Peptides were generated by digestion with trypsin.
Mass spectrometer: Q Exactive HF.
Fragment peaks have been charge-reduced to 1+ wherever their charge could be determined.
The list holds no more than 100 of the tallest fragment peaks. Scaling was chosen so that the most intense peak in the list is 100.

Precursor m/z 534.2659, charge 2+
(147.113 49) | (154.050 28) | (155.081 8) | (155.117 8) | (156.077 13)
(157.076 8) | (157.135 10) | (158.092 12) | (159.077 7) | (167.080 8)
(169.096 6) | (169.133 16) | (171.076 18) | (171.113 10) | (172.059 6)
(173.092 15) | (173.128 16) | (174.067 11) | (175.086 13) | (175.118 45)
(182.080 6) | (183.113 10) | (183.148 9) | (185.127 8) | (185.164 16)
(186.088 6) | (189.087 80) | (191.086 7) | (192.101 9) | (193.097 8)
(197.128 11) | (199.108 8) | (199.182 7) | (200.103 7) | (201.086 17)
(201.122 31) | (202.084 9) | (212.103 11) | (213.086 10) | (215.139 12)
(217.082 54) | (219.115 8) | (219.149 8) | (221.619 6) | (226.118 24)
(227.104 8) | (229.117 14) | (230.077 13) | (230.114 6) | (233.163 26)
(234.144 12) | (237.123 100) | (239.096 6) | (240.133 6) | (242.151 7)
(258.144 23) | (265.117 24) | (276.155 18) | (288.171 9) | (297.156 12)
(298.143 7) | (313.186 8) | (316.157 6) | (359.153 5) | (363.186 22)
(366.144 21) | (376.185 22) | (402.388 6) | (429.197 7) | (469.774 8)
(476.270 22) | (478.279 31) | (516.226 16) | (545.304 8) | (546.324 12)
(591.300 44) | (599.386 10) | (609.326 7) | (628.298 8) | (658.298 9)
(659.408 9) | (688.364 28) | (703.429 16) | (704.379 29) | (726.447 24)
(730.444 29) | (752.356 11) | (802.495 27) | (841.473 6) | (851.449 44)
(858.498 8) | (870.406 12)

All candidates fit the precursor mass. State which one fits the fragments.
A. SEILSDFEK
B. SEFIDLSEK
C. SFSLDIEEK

Which one? B, SEFIDLSEK.

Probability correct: 99%
Marked peaks: 147.113: y1; 189.087: a2; 217.082: b2; 258.144: y2-H2O; 276.155: y2; 363.186: y3; 376.185: int. FID; 476.270: y4; 591.300: y5; 704.379: y6; 851.449: y7